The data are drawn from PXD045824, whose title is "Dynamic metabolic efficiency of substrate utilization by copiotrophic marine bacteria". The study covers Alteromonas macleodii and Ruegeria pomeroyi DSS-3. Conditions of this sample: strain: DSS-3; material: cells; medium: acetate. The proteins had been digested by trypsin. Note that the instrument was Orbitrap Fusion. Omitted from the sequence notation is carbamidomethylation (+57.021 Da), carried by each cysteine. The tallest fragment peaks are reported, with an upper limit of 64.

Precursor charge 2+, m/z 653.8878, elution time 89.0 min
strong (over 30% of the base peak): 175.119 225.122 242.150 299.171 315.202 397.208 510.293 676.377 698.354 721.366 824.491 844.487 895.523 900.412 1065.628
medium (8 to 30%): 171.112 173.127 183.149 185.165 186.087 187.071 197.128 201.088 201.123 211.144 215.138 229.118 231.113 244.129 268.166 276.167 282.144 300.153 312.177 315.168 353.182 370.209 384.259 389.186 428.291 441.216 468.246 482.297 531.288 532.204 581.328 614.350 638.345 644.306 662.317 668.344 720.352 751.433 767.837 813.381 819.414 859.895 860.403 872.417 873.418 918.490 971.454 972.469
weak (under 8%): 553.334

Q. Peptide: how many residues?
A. Peptide length = 13 residues.

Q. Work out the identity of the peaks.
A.
315.202,y3 +PAK
428.291,y4 +I
614.350,y6 +GE
824.491,y8 +PL
895.523,y9 +A
1065.628,y11 +GI
242.150,b2 +IQ
299.171,b3 +G
201.123,y2-NH3
225.122,b2-NH3
282.144,b3-NH3
268.166,int(PLG)
300.153,int(LGE)
370.209,int(QGIA)
397.208,int(PLGE)
510.293,int(PLGEI)

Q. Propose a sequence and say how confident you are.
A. IQGIAPLGEIPAK (99%)
Probable co-eluting peptide: QFGDTLVEVASDGSIEHR/3 at m/z 653.98, with y1 175.119, y2 312.177, b6 662.317, y6 698.354, y7 813.381, y8 900.412, y9 971.454